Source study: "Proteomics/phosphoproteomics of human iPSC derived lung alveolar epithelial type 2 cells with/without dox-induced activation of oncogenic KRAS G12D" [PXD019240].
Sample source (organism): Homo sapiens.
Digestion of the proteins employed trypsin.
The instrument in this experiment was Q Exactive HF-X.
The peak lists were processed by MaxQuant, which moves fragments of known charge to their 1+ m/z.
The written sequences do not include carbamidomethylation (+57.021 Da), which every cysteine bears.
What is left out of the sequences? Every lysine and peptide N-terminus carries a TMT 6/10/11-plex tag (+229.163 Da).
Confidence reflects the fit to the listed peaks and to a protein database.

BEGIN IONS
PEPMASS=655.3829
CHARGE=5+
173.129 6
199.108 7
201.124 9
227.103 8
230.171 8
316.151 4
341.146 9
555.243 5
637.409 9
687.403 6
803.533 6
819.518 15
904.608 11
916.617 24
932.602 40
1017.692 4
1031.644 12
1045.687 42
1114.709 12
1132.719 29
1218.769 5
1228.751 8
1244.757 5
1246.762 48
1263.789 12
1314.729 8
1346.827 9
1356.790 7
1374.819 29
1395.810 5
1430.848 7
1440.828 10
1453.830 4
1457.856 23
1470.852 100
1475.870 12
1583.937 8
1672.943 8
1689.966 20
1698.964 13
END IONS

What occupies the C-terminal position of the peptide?
Arginine, symbol R.

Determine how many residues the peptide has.
Its length is 23 residues.

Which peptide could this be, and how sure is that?
MKTILSNQTVDIPENVDITLKGR (99%)

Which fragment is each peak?
| m/z | ion |
|---|---|
| 173.13 | internal LS-CO |
| 199.11 | internal PE-CO |
| 201.12 | internal LS |
| 227.10 | internal PE |
| 230.17 | intact tag |
| 316.15 | internal TVD |
| 341.15 | internal PEN |
| 555.24 | internal PENVD |
| 687.40 | y10++ |
| 803.53 | y5 |
| 819.52 | b3 |
| 904.61 | a4 |
| 916.62 | y6 |
| 932.60 | b4 |
| 1017.69 | a5 |
| 1031.64 | y7 |
| 1045.69 | b5 |
| 1114.71 | b6-H2O |
| 1132.72 | b6 |
| 1218.77 | a7 |
| 1228.75 | b7-H2O |
| 1244.76 | y9 |
| 1246.76 | b7 |
| 1346.83 | a8 |
| 1374.82 | b8 |
| 1453.83 | y11-NH3 |
| 1457.86 | b9-H2O |
| 1470.85 | y11 |
| 1475.87 | b9 |
| 1583.94 | y12 |
| 1672.94 | b11-NH3 |
| 1689.97 | b11 |
| 1698.96 | y13 |

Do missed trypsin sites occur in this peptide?
Uncut after K2 and K21; total 2.